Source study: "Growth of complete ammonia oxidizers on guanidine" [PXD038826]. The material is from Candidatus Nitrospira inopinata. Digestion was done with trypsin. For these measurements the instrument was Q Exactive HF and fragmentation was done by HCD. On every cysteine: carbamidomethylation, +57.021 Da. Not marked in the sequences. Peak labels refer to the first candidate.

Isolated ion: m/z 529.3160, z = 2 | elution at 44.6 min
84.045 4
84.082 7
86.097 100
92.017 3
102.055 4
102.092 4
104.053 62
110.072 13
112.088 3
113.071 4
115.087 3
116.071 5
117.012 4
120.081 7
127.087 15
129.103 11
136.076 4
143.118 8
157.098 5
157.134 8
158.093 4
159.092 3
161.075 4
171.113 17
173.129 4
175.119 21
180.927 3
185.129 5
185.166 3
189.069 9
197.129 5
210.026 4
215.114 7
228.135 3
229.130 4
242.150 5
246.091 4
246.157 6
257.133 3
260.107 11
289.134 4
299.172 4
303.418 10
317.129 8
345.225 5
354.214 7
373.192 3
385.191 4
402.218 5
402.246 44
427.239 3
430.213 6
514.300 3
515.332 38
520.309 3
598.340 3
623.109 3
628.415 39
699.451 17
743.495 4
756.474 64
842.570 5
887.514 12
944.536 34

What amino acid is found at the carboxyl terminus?
R (arginine).

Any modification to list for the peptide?
No.

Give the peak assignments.
86.097  imm. L/I
756.474  y8
104.053  imm. M
402.246  y4
628.415  y6
515.332  y5
944.536  y10
175.119  y1
171.113  b2
699.451  y7
887.514  y9
129.103  internal GV-CO
260.107  internal MGA
189.069  internal GM
317.129  internal GMGA
157.134  internal AL-CO
143.118  a2
246.157  y2
430.213  b5
402.218  a5
157.098  internal GV
242.150  internal GAL
185.129  internal AL
345.225  y3
229.130  y2-NH3
246.091  internal GMG
161.075  internal GM-CO
158.093  y1-NH3
112.088  imm. R-NH3
520.309  p-H2O++
373.192  internal MGAL
228.135  internal GVA

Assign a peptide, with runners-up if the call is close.
LGMGALLGVAR
Assignment confidence: firm, 99%

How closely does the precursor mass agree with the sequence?
By calculation the m/z is 529.3130, which means an error of +5.7 ppm.